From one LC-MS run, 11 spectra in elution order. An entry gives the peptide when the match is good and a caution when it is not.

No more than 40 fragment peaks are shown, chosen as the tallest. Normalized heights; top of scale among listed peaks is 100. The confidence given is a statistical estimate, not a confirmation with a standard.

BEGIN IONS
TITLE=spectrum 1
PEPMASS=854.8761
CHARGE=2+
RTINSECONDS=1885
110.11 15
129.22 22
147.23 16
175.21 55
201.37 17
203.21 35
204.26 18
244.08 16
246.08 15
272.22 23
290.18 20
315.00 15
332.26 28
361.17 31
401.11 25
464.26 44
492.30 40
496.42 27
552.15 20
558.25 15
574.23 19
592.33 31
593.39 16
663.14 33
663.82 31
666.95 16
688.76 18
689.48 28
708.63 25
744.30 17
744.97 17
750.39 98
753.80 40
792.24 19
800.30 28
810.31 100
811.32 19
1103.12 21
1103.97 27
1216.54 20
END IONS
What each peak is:
* 464.26 = y4
* 592.33 = y5 +Q
* 663.14 = y6 +A
* 800.30 = y7 +H
* 401.11 = y7++
* 1216.54 = y11
* 688.76 = y12++ +C(+57.02)
* 753.80 = y13++ +E
* 203.21 = b2 +MA
* 332.26 = b3 +E
* 492.30 = b4 +C(+57.02)
* 574.23 = y5-H2O
* 175.21 = y1 or a2
* 110.11 = Imm-H
First choice: MAEC(+57.02)LSESHAQSTTR picked at isotope +1
Certainty: secure, 99%
Alternatives: none found

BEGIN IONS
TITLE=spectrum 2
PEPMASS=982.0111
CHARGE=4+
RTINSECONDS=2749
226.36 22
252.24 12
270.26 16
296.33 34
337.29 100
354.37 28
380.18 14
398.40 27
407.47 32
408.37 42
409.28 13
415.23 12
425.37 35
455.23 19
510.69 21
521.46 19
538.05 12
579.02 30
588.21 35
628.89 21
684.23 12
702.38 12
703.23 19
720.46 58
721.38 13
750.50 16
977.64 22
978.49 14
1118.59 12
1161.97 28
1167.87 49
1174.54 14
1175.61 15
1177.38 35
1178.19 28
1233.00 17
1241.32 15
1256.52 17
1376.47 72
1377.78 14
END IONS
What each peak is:
* 510.69 = y4
* 1177.38 = y21++
* 1241.32 = y22++ +Q
* 226.36 = b2 +QP
* 354.37 = b3 +Q
* 425.37 = b4 +A
* 720.46 = b7 +PPT
* 1174.54 = b11
* 588.21 = b11++
* 337.29 = b3-NH3
* 407.47 = b4-H2O
* 408.37 = b4-NH3
* 702.38 = b7-H2O
* 409.28 = b4-NH3 M+1
* 721.38 = b7 M+1
First choice: QPQAPPTPQQTPATQTQGLPTQAQATPQHQQQHLLK picked at isotope +1
Certainty: favoured, 80%
Alternatives: none found

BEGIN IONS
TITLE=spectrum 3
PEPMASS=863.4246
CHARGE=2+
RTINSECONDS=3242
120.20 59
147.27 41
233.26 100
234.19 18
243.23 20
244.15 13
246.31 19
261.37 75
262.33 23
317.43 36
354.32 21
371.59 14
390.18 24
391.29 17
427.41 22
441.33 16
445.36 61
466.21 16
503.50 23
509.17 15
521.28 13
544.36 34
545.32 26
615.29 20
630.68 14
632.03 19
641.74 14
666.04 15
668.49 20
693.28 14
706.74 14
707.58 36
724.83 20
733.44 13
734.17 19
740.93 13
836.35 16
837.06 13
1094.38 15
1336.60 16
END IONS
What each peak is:
* 147.27 = y1 +K
* 246.31 = y2 +V
* 317.43 = y3 +A
* 445.36 = y4 +Q
* 544.36 = y5 +V
* 707.58 = y6 +Y
* 836.35 = y7 +E
* 1336.60 = y11
* 261.37 = b2 +FL
* 390.18 = b3 +E
* 427.41 = y4-H2O
* 243.23 = b2-H2O
* 615.29 = b5-NH3
* 233.26 = a2
* 733.44 = a6 or y12++
First choice: FLENQEQ(+0.98)EYVQAVK
Certainty: probable, 85%
Alternatives: FLEN(+0.98)QEQEYVQAVK (outside chance, 5%)

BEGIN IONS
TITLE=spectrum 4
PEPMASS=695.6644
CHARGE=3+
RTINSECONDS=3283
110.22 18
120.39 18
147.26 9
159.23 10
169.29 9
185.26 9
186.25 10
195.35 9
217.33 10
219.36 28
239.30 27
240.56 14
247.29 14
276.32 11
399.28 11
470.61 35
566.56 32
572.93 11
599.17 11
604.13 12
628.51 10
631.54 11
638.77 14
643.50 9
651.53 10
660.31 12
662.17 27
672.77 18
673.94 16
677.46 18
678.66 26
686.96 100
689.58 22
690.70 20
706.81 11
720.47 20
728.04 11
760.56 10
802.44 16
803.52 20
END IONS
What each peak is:
* 802.44 = y8
* 470.61 = y9++ +H
* 599.17 = y11++ +AW
* 706.81 = y13++ +TD
* 239.30 = b2 +TH
* 120.39 = b2++
* 399.28 = b3 +C(+57.02)
* 110.22 = Imm-H
* 159.23 = Imm-W
First choice: THC(+57.02)C(+57.02)LTDAWHGGSSLLLR picked at isotope +1
Certainty: uncertain, 50%
Alternatives: none found

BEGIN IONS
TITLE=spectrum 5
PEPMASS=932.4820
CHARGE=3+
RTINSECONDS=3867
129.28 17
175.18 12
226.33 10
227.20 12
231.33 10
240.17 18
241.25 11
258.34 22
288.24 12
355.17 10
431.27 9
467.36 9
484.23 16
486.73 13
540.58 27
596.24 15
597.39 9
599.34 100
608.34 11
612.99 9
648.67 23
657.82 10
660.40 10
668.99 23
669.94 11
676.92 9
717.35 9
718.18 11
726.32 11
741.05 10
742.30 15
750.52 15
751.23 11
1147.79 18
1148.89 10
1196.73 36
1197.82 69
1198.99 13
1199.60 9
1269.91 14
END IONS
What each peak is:
* 175.18 = y1 +R
* 288.24 = y2 +L
* 486.73 = y8++
* 1197.82 = y10 +PQ
* 599.34 = y10++
* 1269.91 = y21++
* 355.17 = b3 +EQP
* 484.23 = b4 +E
* 668.99 = b11++
* 750.52 = b12++ +Y
* 240.17 = b2-H2O
* 1147.79 = b19++ or y19-H2O++
* 1198.99 = y10 M+1
First choice: EQPEKEPELQQYVPQLQNN(+0.98)TILR
Certainty: outside chance, 25%
Alternatives: EQPEKEPELQQYVPQLQ(+0.98)NNTILR (outside chance, 20%); EQPEKEPELQQYVPQLQN(+0.98)NTILR (outside chance, 20%); EQPEKEPELQQYVPQ(+0.98)LQNNTILR (outside chance, 15%)

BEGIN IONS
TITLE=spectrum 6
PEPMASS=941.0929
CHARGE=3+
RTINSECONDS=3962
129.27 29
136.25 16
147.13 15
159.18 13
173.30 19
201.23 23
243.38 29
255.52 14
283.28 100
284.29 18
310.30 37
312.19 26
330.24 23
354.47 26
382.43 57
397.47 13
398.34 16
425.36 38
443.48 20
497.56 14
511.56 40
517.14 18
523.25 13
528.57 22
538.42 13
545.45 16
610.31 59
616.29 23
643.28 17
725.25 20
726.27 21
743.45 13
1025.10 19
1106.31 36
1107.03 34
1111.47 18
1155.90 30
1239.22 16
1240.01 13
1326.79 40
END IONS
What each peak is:
* 147.13 = y1 +K
* 310.30 = y2 +Y
* 726.27 = y6
* 1025.10 = y19++
* 1106.31 = y20++ +Y
* 1155.90 = y21++ +V
* 610.31 = b6
* 129.27 = y1-H2O
* 201.23 = a2
* 511.56 = b5 or y13-H2O+++
* 136.25 = Imm-Y
* 159.18 = Imm-W
First choice: LDPGQVYASGPN(+0.98)AWDTAVHDASEEYK
Certainty: favoured, 70%
Alternatives: none found

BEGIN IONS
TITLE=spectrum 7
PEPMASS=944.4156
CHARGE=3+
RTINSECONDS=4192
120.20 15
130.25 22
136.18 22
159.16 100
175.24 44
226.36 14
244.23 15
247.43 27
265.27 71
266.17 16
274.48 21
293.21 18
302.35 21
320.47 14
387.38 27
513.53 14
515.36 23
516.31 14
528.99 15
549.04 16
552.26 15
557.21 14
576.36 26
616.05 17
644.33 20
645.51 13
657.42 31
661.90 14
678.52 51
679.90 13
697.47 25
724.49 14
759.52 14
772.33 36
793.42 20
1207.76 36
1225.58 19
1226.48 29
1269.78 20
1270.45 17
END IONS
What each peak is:
* 175.24 = y1 +R
* 387.38 = y3 +LV
* 515.36 = y4 +Q
* 678.52 = y5 +Y
* 793.42 = y6 +D
* 1207.76 = y10
* 697.47 = y11++ +W
* 1269.78 = y20++
* 293.21 = b2 +EY
* 265.27 = a2
* 136.18 = Imm-Y
* 159.16 = Imm-W
First choice: EYWDYESHVVEWGNQDDYQLVR picked at isotope +1
Certainty: probable, 85%
Alternatives: none found

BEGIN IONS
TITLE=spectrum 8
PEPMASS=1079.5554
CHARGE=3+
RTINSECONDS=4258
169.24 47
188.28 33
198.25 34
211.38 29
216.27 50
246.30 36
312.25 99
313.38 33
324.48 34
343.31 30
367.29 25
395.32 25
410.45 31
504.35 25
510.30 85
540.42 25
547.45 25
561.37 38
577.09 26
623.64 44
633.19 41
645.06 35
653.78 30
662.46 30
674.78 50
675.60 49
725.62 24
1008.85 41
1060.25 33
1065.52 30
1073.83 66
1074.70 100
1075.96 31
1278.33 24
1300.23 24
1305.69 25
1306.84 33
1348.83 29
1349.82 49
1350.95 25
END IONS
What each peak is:
* 547.45 = y5
* 662.46 = y6 +D
* 1348.83 = y12
* 216.27 = b2 +QS
* 198.25 = b2-H2O
* 395.32 = b4-NH3
* 188.28 = a2
* 1073.83 = p-H2O+++
First choice: QSPVDIDTATAQHDPALQPLLISYDK(+43.01)AASK
Certainty: outside chance, 25%
Alternatives: QSPVDIDTATAQHDPALQPLLISYDKAASK(+43.01) (outside chance, 10%)

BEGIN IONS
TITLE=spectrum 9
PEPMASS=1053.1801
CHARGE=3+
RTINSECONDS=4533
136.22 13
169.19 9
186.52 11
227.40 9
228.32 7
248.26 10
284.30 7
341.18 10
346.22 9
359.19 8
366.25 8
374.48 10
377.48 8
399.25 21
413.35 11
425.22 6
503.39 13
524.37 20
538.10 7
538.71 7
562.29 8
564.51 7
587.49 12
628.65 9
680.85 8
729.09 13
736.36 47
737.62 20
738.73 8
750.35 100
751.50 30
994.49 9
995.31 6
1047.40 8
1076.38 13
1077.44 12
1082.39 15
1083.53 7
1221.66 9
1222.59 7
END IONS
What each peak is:
* 248.26 = y2 +TK
* 524.37 = y4 +FE
* 750.35 = y6 +PE
* 994.49 = y8 +IM
* 1221.66 = y10 +NI
* 564.51 = b5
* 736.36 = b7 +GD
* 1076.38 = b10 +PNE
* 538.71 = b10++
* 587.49 = b11++ +P
* 1082.39 = b20++
* 359.19 = y3-H2O
* 729.09 = b14-H2O++
* 284.30 = a3
* 136.22 = Imm-Y
* 751.50 = y6 M+1
* 995.31 = y8 M+1
* 1222.59 = y10 M+1
First choice: VVLHDGDPNEPVSDYINANIIMPEFETK picked at isotope +1
Certainty: favoured, 75%
Alternatives: VVLHDGDPNEPVSDYIN(+0.98)ANIIMPEFETK (outside chance, 5%); VVLHDGDPNEPVSDYINAN(+0.98)IIMPEFETK (outside chance, 5%)

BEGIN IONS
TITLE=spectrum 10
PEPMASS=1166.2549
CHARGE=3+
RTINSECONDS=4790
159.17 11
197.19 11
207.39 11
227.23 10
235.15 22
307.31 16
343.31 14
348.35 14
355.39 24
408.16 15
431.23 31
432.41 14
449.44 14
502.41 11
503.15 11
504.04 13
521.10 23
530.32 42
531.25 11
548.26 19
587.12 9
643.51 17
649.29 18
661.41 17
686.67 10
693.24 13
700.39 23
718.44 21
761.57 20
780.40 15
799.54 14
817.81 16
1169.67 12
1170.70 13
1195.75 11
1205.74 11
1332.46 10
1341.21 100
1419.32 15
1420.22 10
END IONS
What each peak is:
* 307.31 = y2 +C(+57.02)K
* 408.16 = y3 +T
* 521.10 = y4 +L
* 649.29 = y5 +Q
* 780.40 = y6 +M
* 761.57 = y13++
* 235.15 = b2 +AY
* 348.35 = b3 +L
* 449.44 = b4 +T
* 548.26 = b5 +V
* 661.41 = b6 +L
* 718.44 = b7 +G
* 431.23 = b4-H2O
* 530.32 = b5-H2O
* 643.51 = b6-H2O
* 700.39 = b7-H2O
* 531.25 = b5-H2O M+1
First choice: AYLTVLGVPEKPQISGFSSPVMEGDLMQLTC(+57.02)K picked at isotope +1
Certainty: favoured, 75%
Alternatives: AYLTVLGVPEKPQ(+0.98)ISGFSSPVMEGDLMQLTC(+57.02)K (outside chance, 5%)

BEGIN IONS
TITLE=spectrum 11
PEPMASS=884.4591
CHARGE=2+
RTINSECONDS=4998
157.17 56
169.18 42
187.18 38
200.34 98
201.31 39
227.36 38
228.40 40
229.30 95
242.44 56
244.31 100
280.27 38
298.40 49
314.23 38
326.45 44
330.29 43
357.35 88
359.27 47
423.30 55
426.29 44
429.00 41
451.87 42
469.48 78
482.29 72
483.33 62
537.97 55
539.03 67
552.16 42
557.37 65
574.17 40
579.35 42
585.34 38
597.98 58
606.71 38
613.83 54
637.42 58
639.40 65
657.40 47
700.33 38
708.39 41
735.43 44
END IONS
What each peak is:
* 423.30 = y3 +FEK
* 637.42 = y5 +VD
* 708.39 = y6 +A
* 735.43 = y12++
* 298.40 = b3 +ALL
* 426.29 = b4 +Q
* 557.37 = b5 +M
* 280.27 = b3-H2O
* 639.40 = b6-NH3
* 157.17 = a2
First choice: ALLQMVQQFAVDFEK picked at isotope +1
Certainty: favoured, 80%
Alternatives: none found

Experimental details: The study covers Homo sapiens and Mus musculus. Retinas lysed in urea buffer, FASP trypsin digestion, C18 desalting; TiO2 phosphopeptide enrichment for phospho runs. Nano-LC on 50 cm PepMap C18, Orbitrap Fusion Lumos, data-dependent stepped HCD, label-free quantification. Sample details: genotype: Abca4-/-Rdh8-/- double knockout; material: retina. Proteins were proteolysed with trypsin. How were the spectra acquired? On Orbitrap Fusion Lumos, using HCD. The fragment scans are low resolution (about ±0.5 m/z).